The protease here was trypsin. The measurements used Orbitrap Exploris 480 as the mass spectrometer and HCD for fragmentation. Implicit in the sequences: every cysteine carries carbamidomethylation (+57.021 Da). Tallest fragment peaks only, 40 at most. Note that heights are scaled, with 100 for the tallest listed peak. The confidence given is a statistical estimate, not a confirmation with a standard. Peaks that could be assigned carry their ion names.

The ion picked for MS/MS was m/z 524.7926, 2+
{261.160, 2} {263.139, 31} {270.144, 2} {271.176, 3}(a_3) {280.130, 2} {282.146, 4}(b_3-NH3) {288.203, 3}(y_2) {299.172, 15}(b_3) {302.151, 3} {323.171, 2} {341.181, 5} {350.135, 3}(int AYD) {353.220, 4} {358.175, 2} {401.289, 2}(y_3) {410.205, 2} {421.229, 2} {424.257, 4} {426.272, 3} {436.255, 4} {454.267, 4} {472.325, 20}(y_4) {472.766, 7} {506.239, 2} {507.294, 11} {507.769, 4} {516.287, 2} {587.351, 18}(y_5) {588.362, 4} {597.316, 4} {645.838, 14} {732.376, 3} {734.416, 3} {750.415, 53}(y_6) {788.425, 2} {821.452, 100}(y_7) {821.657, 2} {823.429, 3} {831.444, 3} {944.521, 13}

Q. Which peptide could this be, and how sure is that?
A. NLAYDALLR [very high, 99%]

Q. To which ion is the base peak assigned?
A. The peak at m/z 821.452 comes from y_7, that is, the last 7 residues (AYDALLR), charge 1+.